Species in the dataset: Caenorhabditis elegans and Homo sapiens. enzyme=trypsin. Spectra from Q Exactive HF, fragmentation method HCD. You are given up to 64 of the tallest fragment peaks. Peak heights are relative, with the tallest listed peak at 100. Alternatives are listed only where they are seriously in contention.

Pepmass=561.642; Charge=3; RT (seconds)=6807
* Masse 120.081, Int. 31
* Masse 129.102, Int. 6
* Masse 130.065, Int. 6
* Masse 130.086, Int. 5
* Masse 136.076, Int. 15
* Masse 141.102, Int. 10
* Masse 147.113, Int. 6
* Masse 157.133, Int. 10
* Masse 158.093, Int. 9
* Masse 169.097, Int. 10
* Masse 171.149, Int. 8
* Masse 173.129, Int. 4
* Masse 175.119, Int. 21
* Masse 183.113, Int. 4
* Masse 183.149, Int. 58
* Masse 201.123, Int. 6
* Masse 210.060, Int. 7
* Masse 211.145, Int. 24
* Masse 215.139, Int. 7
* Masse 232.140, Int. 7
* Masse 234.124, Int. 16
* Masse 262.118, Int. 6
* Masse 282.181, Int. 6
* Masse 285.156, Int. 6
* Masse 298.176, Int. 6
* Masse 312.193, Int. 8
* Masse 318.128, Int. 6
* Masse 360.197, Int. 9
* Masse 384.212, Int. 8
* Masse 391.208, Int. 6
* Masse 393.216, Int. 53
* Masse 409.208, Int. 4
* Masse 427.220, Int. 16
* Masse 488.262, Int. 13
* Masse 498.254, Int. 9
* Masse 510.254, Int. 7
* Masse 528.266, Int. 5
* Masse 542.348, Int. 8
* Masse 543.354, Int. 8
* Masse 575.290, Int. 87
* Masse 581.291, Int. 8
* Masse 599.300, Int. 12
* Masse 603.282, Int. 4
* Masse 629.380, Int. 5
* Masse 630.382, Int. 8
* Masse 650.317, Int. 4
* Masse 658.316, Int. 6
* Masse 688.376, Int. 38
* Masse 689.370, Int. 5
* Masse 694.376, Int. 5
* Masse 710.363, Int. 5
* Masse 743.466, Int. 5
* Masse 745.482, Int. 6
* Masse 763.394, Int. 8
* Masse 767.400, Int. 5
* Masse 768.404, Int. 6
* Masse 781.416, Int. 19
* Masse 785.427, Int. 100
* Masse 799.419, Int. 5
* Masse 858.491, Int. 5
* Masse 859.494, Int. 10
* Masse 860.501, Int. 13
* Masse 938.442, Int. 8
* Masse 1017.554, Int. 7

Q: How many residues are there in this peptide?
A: Residues: 16.

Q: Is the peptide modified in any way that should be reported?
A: Negative.

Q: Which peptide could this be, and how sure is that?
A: APITDTLSVPLSQQGR
Confidence in the match: high

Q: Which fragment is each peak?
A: 141.102 a_2, 158.093 y_1-NH3, 169.097 b_2, 173.129 LS-CO internal, 175.119 y_1, 183.113 LS-H2O internal, 183.149 PI-CO internal, 201.123 LS internal, 211.145 PI internal, 215.139 IT internal, 232.140 y_2, 282.181 b_3, 298.176 PLS internal, 312.193 PIT internal, 318.128 TDT internal, 360.197 y_3, 384.212 y_7-H2O²⁺, 393.216 y_7²⁺, 427.220 PITD internal, 488.262 y_4, 498.254 b_5, 528.266 PITDT internal, 575.290 y_5, 581.291 b_6-H2O, 599.300 b_6, 688.376 y_6, 694.376 b_7-H2O, 768.404 y_7-NH3, 781.416 b_8-H2O, 785.427 y_7, 799.419 b_8

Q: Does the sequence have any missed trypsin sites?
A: No missed sites.

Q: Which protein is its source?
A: NADH dehydrogenase [ubiquinone] iron-sulfur protein 5 (nduf-5, Q9N3D9, Caenorhabditis elegans), residues 20 to 35.